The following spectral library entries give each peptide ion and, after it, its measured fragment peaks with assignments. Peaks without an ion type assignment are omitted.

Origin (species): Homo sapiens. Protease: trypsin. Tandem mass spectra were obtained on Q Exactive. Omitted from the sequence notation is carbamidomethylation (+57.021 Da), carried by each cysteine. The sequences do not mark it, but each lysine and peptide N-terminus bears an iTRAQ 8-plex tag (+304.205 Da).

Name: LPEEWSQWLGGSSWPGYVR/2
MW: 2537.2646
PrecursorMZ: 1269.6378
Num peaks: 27
136.0754 2 Imm-Y
159.0923 7 Imm-W
175.1185 11 y1
199.1067 2 internal PE-CO
227.1018 12 internal PE
274.1865 2 y2
305.2085 25 intact tag
318.1450 3 internal PGY
338.1334 2 internal PEE-H2O
356.1443 14 internal PEE
390.2986 23 a1
417.2134 2 internal PGYV
418.2928 100 b1
574.2975 8 y5-NH3
591.3226 26 y5
644.3881 5 b3
773.4307 6 b4
777.3980 5 y6
864.4355 5 y7
1008.4841 3 y9
1065.5099 20 y10
1178.5935 8 y11
1364.6636 5 y12
1492.7390 2 y13
1579.7500 6 y14
1765.8318 6 y15
2120.9849 13 y18
Assignment confidence: secure

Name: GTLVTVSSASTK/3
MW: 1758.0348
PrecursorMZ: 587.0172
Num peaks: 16
305.2091 37 intact tag
362.2298 21 b1
445.2687 34 b2-H2O
451.3149 94 y1
463.2795 62 b2
548.3676 15 a3
552.3657 25 y2
558.3555 13 b3-H2O
576.3629 100 b3
639.3965 40 y3
675.4321 67 b4
710.4314 13 y4
758.4698 78 b5-H2O
776.4776 34 b5
867.4753 10 y6-NH3
884.4959 13 y6
Assignment confidence: secure

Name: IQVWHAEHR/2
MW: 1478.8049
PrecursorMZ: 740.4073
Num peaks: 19
101.0710 4 Imm-Q
102.0550 6 Imm-E
110.0715 100 Imm-H
112.0868 7 Imm-R-NH3
158.0924 12 y1-NH3
175.1189 67 y1
305.2088 25 intact tag
312.1776 42 y2
390.2989 9 a1
418.2936 33 b1
512.2547 8 y4
546.3542 24 b2
632.2941 4 y5-NH3
645.4171 10 b3
649.3164 15 y5
835.3906 14 y6
934.4595 10 y7
1045.5038 4 y8-NH3
1062.5229 22 y8
Assignment confidence: secure

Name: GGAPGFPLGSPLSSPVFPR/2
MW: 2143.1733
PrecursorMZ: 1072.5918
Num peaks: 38
112.0871 3 Imm-R-NH3
155.0813 8 internal PG
158.0919 3 y1-NH3
169.1332 4 internal PV-CO
175.1188 10 y1
183.1491 10 internal PL-CO
197.1277 4 internal PV
211.1440 5 internal PL
255.1448 13 y2-NH3
272.1718 13 y2
302.1491 4 internal PGF
305.2093 7 intact tag
355.1974 4 internal PLGS
362.2303 41 b1
391.2570 12 a2
402.2133 8 y3-NH3
419.2514 89 b2
462.2943 77 a3
490.2891 100 b3
598.3348 3 y5-NH3
615.3616 15 y5
644.3627 20 b5
702.3928 7 y6
763.4368 33 a6
789.4205 6 y7
791.4330 26 b6
999.5633 22 y9
1086.5818 5 y10
1127.6105 4 b10-H2O
1143.6158 16 y11
1256.6958 4 y12
1335.7380 3 y13-H2O
1353.7540 44 y13
1500.8141 4 y14
1557.8383 4 y15
1654.9009 39 y16
1725.9138 3 b16
1782.9528 4 y18
Assignment confidence: secure

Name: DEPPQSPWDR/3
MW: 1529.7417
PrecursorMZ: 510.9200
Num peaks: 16
102.0554 15 Imm-E
158.0925 15 y1-NH3
159.0917 9 Imm-W
175.1190 85 y1
305.2088 28 intact tag
420.2362 100 b1
476.2191 10 y3
521.2841 24 a2
531.2687 15 b2-H2O
549.2790 82 b2
573.2781 32 y4
646.3248 8 b3
660.3101 28 y5
771.3414 9 y6-NH3
788.3631 7 y6
885.4213 18 y7
Assignment confidence: secure